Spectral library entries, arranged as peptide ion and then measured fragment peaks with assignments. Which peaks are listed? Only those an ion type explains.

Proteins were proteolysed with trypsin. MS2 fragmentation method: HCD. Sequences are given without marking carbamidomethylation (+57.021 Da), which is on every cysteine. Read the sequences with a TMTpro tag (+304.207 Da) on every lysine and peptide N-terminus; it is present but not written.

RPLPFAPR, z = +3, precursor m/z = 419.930
797.468 = 100.0 "y7"
654.427 = 8.6 "b3-NH3"
587.331 = 83.8 "y5"
570.304 = 7.8 "y5-NH3"
493.810 = 15.2 "b6^2+"
490.278 = 20.5 "y4"
458.291 = 15.8 "b5^2+"
343.209 = 10.3 "y3"
336.230 = 7.6 "b3^2+"
326.182 = 9.6 "y3-NH3"
316.166 = 14.2 "PFA internal"
305.215 = 6.5 "tag ion"
294.169 = 11.2 "y5^2+"
272.172 = 15.5 "y2"
271.175 = 13.7 "b2-NH3^2+"
255.145 = 53.0 "y2-NH3"
245.129 = 11.1 "PF internal"
231.162 = 14.1 "b1^2+"
217.134 = 10.7 "PF-CO internal"
211.145 = 6.5 "PL internal"
183.149 = 14.6 "PL-CO internal"
175.119 = 31.0 "y1"
158.093 = 13.1 "y1-NH3"
120.081 = 11.4 "immonium F"
112.087 = 22.9 "immonium R-NH3"
Certainty: 99%

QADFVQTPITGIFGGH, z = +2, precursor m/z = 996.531
1095.583 = 29.5 "b7 M+1"
1094.582 = 29.1 "b7"
993.534 = 32.3 "b6"
898.476 = 14.6 "y9"
865.475 = 40.0 "b5"
766.406 = 36.7 "b4"
738.410 = 9.1 "a4"
688.344 = 13.2 "y7"
619.337 = 47.3 "b3"
587.296 = 17.5 "y6"
504.310 = 11.9 "b2"
433.273 = 26.2 "b1"
417.188 = 58.6 "y4"
405.278 = 7.3 "a1"
369.214 = 8.2 "PITG internal"
312.192 = 7.7 "TPI internal"
305.214 = 20.8 "tag ion"
270.120 = 37.5 "y3"
213.098 = 33.0 "y2"
211.144 = 9.1 "PI internal"
195.088 = 7.3 "y2-H2O"
183.150 = 13.1 "PI-CO internal"
156.077 = 100.0 "y1"
120.081 = 16.5 "immonium F"
110.072 = 48.8 "immonium H"
Certainty: 99%

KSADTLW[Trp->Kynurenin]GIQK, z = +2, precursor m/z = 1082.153
1584.926 = 23.2 "b9"
1471.843 = 22.5 "b8"
1426.789 = 21.0 "y10"
1414.818 = 26.2 "b7"
1224.745 = 27.6 "b6"
1153.691 = 32.3 "y7"
1111.663 = 23.3 "b5"
1073.145 = 35.5 "prec-H2O^2+"
1010.613 = 83.9 "b4"
939.559 = 32.0 "y5"
922.532 = 21.6 "y5-NH3"
749.484 = 51.8 "y4"
737.517 = 68.1 "b1"
736.424 = 19.7 "b8^2+"
579.379 = 76.7 "y2"
562.352 = 21.9 "y2-NH3"
451.320 = 100.0 "y1"
305.215 = 63.7 "tag ion"
Certainty: 90%

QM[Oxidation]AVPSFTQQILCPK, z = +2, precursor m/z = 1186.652
1622.891 = 20.0 "y11"
1487.819 = 4.1 "b11-CH4SO"
1374.733 = 6.3 "b10-CH4SO"
1291.740 = 3.8 "y8"
1154.651 = 11.4 "prec-CH4SO^2+"
1081.568 = 3.8 "b7"
1062.637 = 3.6 "y6"
934.578 = 7.4 "y5"
821.487 = 24.2 "y4"
750.414 = 57.3 "b4"
722.419 = 15.8 "a4"
708.404 = 39.3 "y3"
689.326 = 12.0 "PSFTQQ internal"
686.416 = 53.3 "b4-CH4SO"
651.346 = 31.9 "b3"
623.351 = 6.7 "a3"
587.348 = 28.1 "b3-CH4SO"
580.309 = 8.8 "b2"
561.268 = 5.6 "PSFTQ internal"
548.373 = 100.0 "y2"
516.311 = 7.9 "b2-CH4SO"
451.320 = 17.7 "y1"
433.273 = 23.7 "b1"
405.279 = 6.6 "a1"
305.215 = 12.7 "tag ion"
Certainty: 99%

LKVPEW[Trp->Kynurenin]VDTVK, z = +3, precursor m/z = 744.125
1281.700 = 51.9 "y8"
1055.609 = 11.9 "y6"
949.669 = 30.5 "b3"
865.533 = 20.5 "y5"
850.601 = 28.7 "b2"
831.990 = 10.2 "b9-H2O^2+"
790.470 = 29.0 "b8^2+"
766.464 = 51.7 "y4"
732.957 = 11.5 "b7^2+"
683.424 = 33.6 "b6^2+"
651.436 = 54.9 "y3"
588.386 = 20.3 "b5^2+"
550.389 = 31.5 "y2"
475.339 = 66.5 "b3^2+"
451.320 = 100.0 "y1"
425.804 = 43.1 "b2^2+"
418.299 = 38.6 "b1"
417.177 = 14.3 "PEW[Trp->Kynurenin] internal"
305.215 = 34.9 "tag ion"
Certainty: 90%